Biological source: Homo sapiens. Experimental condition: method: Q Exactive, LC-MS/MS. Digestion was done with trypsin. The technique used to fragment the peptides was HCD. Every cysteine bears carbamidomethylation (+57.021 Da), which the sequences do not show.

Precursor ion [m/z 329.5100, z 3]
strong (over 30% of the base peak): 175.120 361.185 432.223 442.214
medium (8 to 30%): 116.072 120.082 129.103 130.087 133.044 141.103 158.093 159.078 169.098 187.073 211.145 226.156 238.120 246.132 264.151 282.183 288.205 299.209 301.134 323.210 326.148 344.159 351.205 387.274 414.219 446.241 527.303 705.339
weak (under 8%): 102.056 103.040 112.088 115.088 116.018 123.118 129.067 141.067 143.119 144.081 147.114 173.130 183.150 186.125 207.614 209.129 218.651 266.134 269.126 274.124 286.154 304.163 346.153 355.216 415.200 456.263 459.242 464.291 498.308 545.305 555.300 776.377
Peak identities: 361.185: y3 | 175.120: y1 | 432.223: y4 | 442.214: b4 | 169.098: internal-PA | 414.219: a4 | 158.093: y1-NH3 | 141.103: internal-PA-CO | 133.044: immonium C(cam) | 264.151: y5-H2O(2+) | 282.183: b3 | 211.145: b2 | 527.303: a5 | 187.073: internal-GE | 159.078: internal-GE-CO | 705.339: y6 | 344.159: y3-NH3 | 555.300: b5 | 776.377: y7 | 102.056: immonium E | 183.150: a2 | 304.163: y2 | 274.124: internal-CI | 545.305: y5 | 112.088: immonium R-NH3 | 415.200: y4-NH3 | 129.067: internal-AG | 286.154: y2-H2O
Peptide candidates:
  IPACIAGER (confidence 0.99)
Modified residues: only the fixed ones
Chemical formula: C41H71N13O13S
Intensity explained: 63%
Cleavages seen: 7 of 8
Measured neutral mass: 985.508 Da
Residues the ladder does not order: I1-P2